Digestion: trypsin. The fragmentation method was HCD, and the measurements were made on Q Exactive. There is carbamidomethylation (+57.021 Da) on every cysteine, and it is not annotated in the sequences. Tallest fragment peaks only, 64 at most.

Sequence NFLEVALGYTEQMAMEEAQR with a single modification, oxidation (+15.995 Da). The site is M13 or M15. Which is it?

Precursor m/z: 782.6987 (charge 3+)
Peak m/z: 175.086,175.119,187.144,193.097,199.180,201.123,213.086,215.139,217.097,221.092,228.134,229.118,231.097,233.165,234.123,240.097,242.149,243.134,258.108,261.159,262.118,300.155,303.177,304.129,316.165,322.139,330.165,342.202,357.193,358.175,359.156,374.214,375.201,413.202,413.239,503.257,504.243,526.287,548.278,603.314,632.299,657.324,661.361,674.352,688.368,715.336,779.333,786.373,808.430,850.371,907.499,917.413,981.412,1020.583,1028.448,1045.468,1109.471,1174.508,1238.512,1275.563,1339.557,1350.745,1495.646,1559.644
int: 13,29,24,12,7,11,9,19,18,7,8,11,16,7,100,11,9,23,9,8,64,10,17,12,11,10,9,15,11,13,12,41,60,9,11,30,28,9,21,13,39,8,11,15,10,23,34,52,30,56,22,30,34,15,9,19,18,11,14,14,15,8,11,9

Putting the modification on M15 matches y6 at 779.333 and y7 at 850.371; putting it on M13 does not. The site is M15, that is, NFLEVALGYTEQMAM(+15.99)EEAQR.

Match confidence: secure, 99%
Labelled peaks:
234.123: a2
262.118: b2
375.201: b3
850.371: y7
786.373: y7-CH4SO
374.214: y3
632.299: y5
981.412: y8
779.333: y6
503.257: y4
917.413: y8-CH4SO
175.119: y1
504.243: b4
715.336: y6-CH4SO
243.134: int LE
215.139: int LE-CO
1045.468: y9-CH4SO
1109.471: y9
303.177: y2
231.097: int TE
342.202: int LEV
674.352: b6
1339.557: y11
1238.512: y10
1275.563: y11-CH4SO
358.175: b3-NH3
603.314: b5
304.129: int GYT-H2O
359.156: int TEQ
193.097: int GY-CO
1174.508: y10-CH4SO
1495.646: y13-CH4SO
201.123: int EV-CO
229.118: int EV
413.239: int LEVA
240.097: int EQ-H2O
357.193: b3-H2O
300.155: int EVA
322.139: int GYT
1559.644: y13
258.108: int EQ
242.149: int ALG
213.086: int TE-H2O
261.159: int FL
657.324: b6-NH3
221.092: int GY
233.165: int FL-CO